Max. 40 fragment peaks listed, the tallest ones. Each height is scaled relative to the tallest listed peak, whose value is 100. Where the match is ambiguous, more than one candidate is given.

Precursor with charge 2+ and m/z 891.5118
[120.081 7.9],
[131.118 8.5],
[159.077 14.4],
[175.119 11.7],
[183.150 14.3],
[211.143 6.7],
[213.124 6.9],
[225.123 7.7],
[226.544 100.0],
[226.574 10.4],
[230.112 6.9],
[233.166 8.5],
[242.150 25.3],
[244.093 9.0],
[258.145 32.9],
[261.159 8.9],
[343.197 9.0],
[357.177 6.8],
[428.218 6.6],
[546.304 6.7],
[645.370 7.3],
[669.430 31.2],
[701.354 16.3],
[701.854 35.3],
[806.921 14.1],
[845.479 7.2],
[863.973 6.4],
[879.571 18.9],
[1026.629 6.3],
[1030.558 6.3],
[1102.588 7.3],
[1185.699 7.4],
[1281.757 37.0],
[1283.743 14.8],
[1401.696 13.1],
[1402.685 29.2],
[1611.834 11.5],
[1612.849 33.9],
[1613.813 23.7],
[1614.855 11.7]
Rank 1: IQTSAPGTFPIPIGAALK
Chance of being right: 0.90
Mods: none
Elemental formula: C83H136N20O23
Error: +0.2 ppm
Matched intensity: 23%
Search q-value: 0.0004
Residues whose order the peaks leave open: I1-Q2, S4-A5, P6-T8, P10-I11, P12-K18
Peak assignments: Imm-F = 120.081 | b2-NH3 = 225.123 | b2 = 242.150 | b3 = 343.197 | internal TSAP = 357.177 | y7 = 669.430 | y9 = 879.571 | y10 = 1026.629 | y13 = 1281.757

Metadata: Sample origin: Fomitopsis pinicola. The protease used was trypsin. MS/MS acquired on Orbitrap Exploris 480.